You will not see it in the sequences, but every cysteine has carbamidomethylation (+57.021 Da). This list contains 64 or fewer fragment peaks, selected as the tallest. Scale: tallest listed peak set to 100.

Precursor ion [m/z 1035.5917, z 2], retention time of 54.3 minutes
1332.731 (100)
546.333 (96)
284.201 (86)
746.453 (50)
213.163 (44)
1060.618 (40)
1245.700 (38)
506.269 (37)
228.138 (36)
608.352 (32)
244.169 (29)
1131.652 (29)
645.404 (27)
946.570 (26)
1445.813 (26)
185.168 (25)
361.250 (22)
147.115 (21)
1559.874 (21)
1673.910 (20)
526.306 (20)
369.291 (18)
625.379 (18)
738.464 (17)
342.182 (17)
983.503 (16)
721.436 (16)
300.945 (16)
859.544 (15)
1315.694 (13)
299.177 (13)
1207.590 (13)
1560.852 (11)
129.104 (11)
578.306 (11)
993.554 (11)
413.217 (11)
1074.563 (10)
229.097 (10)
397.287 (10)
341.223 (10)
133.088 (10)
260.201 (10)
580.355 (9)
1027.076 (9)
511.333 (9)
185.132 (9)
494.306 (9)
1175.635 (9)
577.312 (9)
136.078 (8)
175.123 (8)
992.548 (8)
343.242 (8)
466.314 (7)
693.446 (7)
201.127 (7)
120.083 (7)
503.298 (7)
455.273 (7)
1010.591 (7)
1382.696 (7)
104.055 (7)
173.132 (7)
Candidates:
#1 LVALNNLSNANSLTVGQTLK 90%
Elemental formula: C89H156N26O30 | Explained intensity: 77% | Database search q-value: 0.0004 | Stretches of unproven order: L1-V2, G16-Q17
Fragment annotation:
y1-18	129.10
y1	147.12
LS-28 internal	173.13
AL internal	185.13
a2	185.17
LS internal	201.13
b2	213.16
LN internal	228.14
NN internal	229.10
y2	260.20
b3	284.20
ALN internal	299.18
LNN internal	342.18
y3-18	343.24
y3	361.25
a4	369.29
b4	397.29
ALNN internal	413.22
b5-17	494.31
b5	511.33
y5	546.33
b6-17	608.35
b6	625.38
y6	645.40
b7-17	721.44
b7	738.46
y7	746.45
y8	859.54
y9	946.57
b10-17	993.55
parent-17^2+	1027.08
y10	1060.62
y11	1131.65
y12	1245.70
y13-17	1315.69
y13	1332.73
y14	1445.81
y15	1559.87
y16	1673.91

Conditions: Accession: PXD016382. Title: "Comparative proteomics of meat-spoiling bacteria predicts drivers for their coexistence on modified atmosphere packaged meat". Sample details: material: bacterial cells; medium: meat simulation medium; time: exponential growth phase. Proteolysis: trypsin. Instrument = Q Exactive HF-X; fragmentation = HCD.